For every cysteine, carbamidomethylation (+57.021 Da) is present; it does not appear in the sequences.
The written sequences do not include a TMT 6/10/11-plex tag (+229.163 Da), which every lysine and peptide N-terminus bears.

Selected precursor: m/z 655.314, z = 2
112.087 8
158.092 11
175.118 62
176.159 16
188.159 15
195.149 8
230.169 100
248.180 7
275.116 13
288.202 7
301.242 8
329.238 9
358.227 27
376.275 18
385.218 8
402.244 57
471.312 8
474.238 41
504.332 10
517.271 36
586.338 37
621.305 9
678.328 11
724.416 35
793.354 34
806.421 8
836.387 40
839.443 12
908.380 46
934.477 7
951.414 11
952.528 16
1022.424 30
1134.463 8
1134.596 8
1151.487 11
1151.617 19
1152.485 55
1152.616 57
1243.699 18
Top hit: EDFGDDNIR (99%)
Molecular formula: C52[13C]4H85N14[15N]O21 | Intensity explained: 54% | Bond coverage: 8 of 8 | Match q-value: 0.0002 | Protein's organism: Nematostella vectensis | Measured neutral mass: 1308.613 Da
Labelled peaks:
112.087 8 imm R-NH3
158.092 11 y_1-NH3+
175.118 62 y_1+
176.159 16 unassigned
188.159 15 unassigned
195.149 8 unassigned
230.169 100 whole tag
248.180 7 unassigned
275.116 13 unassigned
288.202 7 y_2+
301.242 8 unassigned
329.238 9 unassigned
358.227 27 unassigned
376.275 18 unassigned
385.218 8 y_3-NH3+
402.244 57 y_3+
471.312 8 unassigned
474.238 41 b_2+
504.332 10 unassigned
517.271 36 y_4+
586.338 37 unassigned
621.305 9 b_3+
678.328 11 b_4+
724.416 35 unassigned
793.354 34 b_5+
806.421 8 unassigned
836.387 40 y_7+
839.443 12 unassigned
908.380 46 b_6+
934.477 7 unassigned
951.414 11 y_8+
952.528 16 unassigned
1022.424 30 b_7+
1134.463 8 unassigned
1134.596 8 unassigned
1151.487 11 unassigned
1151.617 19 unassigned
1152.485 55 unassigned
1152.616 57 unassigned
1243.699 18 unassigned

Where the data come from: The sample is from Nematostella vectensis. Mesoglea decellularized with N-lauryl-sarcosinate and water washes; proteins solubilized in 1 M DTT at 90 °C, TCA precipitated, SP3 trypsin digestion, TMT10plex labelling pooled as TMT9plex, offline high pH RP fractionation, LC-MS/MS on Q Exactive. Experimental condition: material: decellularized mesoglea (extracellular matrix). Proteins were digested with trypsin. Acquisition was done on Q Exactive.